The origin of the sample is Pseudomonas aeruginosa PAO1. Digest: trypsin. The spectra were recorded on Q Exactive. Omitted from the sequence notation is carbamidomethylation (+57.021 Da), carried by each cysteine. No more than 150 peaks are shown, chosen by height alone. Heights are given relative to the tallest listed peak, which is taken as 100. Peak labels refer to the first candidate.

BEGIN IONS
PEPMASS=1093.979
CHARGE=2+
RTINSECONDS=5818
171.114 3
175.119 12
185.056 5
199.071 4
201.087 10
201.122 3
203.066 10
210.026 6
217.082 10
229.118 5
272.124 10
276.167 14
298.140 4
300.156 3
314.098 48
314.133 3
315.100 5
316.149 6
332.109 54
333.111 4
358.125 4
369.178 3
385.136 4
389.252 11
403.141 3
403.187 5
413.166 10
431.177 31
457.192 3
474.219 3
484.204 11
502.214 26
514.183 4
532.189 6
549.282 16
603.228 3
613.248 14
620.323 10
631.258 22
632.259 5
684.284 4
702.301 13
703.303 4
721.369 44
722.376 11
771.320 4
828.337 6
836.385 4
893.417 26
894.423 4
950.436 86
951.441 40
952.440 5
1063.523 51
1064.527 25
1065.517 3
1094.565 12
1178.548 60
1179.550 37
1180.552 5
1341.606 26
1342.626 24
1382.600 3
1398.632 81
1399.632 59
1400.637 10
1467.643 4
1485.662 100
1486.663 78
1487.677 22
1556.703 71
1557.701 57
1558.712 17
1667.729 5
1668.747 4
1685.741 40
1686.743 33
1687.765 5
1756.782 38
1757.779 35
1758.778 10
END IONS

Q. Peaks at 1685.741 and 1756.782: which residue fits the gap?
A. Gap: 71.041 | Match: alanine (A) | Residue mass: 71.037

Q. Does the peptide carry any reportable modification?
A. Modifications to report: none.

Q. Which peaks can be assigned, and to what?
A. 1485.662 is y14, 950.436 is y9, 1398.632 is y13, 1486.663 is y14 13C, 1556.703 is y15, 1178.548 is y11, 1399.632 is y13 13C, 1557.701 is y15 13C, 332.109 is b3, 1063.523 is y10, 314.098 is b3-18, 721.369 is y6, 951.441 is y9 13C, 1685.741 is y16, 1756.782 is y17, 1179.550 is y11 13C, 1757.779 is y17 13C, 1686.743 is y16 13C, 431.177 is b4, 893.417 is y8, 502.214 is b5, 1341.606 is y12, 1064.527 is y10 13C, 1487.677 is y14 13C2, 631.258 is b6, 1558.712 is y15 13C2, 549.282 is y4, 613.248 is b6-18, 276.167 is y2, 702.301 is b7, 175.119 is y1, 484.204 is b5-18, 722.376 is y6 13C, 389.252 is y3, 1758.778 is y17 13C2, 620.323 is y5, 1400.637 is y13 13C2, 413.166 is b4-18, 272.124 is int. AEA, 203.066 is b2, 201.087 is int. AE, 217.082 is int. SE, 316.149 is int. SEV, 828.337 is b9-18, 1180.552 is y11 13C2, 1667.729 is y16-18, 185.056 is b2-18, 952.440 is y9 13C2, 229.118 is int. EV, 632.259 is b6 13C, 315.100 is b3-18 13C, 199.071 is int. SE-18, 333.111 is b3 13C, 771.320 is b8-18, 684.284 is b7-18, 894.423 is y8 13C, 836.385 is y7, 298.140 is int. SEV-18, 1467.643 is y14-18, 703.303 is b7 13C, 300.156 is int. EVA, 474.219 is a5, 171.114 is int. VA, 201.122 is int. EV-28

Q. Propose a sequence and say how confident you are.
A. DSEVAEASGYDLGGDTACLTR
Reliability: confident, 99%
Next best: n/a

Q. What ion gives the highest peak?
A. m/z 1485.662: y14, the last 14 residues (SGYDLGGDTACLTR), charge 1+.

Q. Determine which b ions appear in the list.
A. b2, b3, b4, b5, b6 and b7.

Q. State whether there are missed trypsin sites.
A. No.